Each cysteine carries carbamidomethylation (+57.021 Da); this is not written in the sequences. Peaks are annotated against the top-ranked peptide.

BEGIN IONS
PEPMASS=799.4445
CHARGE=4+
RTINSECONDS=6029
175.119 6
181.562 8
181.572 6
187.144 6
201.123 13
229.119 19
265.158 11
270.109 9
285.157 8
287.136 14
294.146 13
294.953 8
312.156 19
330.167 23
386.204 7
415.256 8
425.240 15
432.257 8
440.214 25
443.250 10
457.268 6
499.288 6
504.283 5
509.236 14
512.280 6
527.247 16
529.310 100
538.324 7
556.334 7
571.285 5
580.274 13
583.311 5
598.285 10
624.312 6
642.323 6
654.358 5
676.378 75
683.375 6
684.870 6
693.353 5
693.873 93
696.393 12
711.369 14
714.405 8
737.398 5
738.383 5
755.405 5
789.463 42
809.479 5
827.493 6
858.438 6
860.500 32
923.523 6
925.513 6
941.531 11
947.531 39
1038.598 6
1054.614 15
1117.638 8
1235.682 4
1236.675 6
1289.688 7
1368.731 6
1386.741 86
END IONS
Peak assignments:
ion	m/z
y1	175.119
y4	432.257
y5	529.310
y5^2+	265.158
y6	676.378
y7	789.463
y8	860.500
y9	947.531
y10	1117.638
y12	1289.688
y13	1386.741
y13^2+	693.873
b2	229.119
b3	330.167
b4	443.250
b5	556.334
b7	714.405
b8	827.493
b9	941.531
b10	1054.614
y5-NH3	512.280
y13-H2O	1368.731
y13-H2O^2+	684.870
b3-H2O	312.156
b4-H2O	425.240
b5-H2O	538.324
b7-H2O	696.393
b8-H2O	809.479
b9-H2O	923.523
a2	201.123
a4	415.256
int. PGD	270.109
int. NK[Acetyl]	285.157
int. K[Acetyl]NT	386.204
int. PGDK[Acetyl]	440.214
int. ETIL	457.268
int. K[Acetyl]NTI	499.288
int. PGDK[Acetyl]S	527.247
int. PGDK[Acetyl]SA	598.285
Proposed sequence: VETILSALNIAANK[Acetyl]NTIPGDK[Acetyl]SALFPSGLR (0.90)
Formula: C142H236N38O45 | Mass error: +4.4 ppm | Share of listed intensity explained: 81% | Cleavages seen: 18 of 29 | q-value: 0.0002 | From protein: Serine hydroxymethyltransferase, mitochondrial (SHM1, P37292) | Organism: Saccharomyces cerevisiae

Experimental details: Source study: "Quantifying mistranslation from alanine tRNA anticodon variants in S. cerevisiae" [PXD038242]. Sample from Saccharomyces cerevisiae. Experimental condition: material: cells; medium: medium lacking leucine and uracil. Protease for the digest: trypsin. MS instrument: Orbitrap Eclipse | fragmentation: HCD.